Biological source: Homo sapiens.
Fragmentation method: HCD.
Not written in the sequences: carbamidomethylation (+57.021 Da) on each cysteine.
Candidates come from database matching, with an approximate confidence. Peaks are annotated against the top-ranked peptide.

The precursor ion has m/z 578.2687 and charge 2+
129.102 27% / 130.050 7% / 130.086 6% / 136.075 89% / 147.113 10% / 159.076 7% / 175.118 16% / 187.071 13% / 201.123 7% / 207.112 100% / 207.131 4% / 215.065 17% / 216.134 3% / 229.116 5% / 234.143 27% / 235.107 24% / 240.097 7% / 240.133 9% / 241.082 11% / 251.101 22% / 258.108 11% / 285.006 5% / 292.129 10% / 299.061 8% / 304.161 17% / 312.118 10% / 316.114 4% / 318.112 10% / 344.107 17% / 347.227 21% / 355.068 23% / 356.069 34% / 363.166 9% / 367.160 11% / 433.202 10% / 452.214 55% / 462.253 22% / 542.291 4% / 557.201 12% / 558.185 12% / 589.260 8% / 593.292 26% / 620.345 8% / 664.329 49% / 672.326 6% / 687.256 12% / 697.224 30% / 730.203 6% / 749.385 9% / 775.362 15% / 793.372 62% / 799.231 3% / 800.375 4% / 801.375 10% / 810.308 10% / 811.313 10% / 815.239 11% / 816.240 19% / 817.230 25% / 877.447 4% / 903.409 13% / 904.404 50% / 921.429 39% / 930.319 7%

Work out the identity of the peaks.
147.113,y1
234.143,y2
347.227,y3
462.253,y4
593.292,y5
664.329,y6
793.372,y7
921.429,y8
235.107,b2
363.166,b3
129.102,y1-H2O
130.086,y1-NH3
216.134,y2-H2O
775.362,y7-H2O
904.404,y8-NH3
452.214,y8-H2O++
207.112,a2
201.123,internal-IS
229.116,internal-DI
240.097,internal-QE-H2O
258.108,internal-QE
292.129,internal-YQ
318.112,internal-AMD
136.075,Imm-Y

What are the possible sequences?
AYQEAMDISK
Est. probability: 99%

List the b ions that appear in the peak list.
b2 and b3.

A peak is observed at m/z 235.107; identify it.
m/z 235.107, ion b2, the first 2 residues (AY), charge 1+.

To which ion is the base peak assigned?
The ion at m/z 207.112 is a2, corresponding to the first 2 residues (AY), charge 1+, minus CO.